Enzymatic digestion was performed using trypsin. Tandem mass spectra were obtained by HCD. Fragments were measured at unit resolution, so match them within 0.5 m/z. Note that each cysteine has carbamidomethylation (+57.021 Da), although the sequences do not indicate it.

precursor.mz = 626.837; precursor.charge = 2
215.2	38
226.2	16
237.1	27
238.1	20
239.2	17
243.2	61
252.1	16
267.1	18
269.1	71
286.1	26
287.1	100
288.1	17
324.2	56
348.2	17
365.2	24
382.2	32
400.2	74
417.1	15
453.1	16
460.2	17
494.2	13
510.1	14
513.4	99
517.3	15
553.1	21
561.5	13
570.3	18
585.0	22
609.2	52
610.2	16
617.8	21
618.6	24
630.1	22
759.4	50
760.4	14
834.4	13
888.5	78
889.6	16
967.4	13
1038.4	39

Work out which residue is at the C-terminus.
Arginine, i.e. R.

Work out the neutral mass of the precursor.
1251.659 Da, found by subtracting 1.00728 from the m/z and multiplying the difference by 2.

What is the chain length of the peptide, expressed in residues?
A total of 10 residues.

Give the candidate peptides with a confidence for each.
{"LNHEELTQLR": "secure"}

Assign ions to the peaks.
288.1 is y2, 517.3 is y4, 759.4 is y6, 888.5 is y7, 513.4 is y8²⁺, 570.3 is y9²⁺, 365.2 is b3, 494.2 is b4, 348.2 is b3-NH3, 617.8 is precursor-H2O²⁺, 760.4 is y6+i, 889.6 is y7+i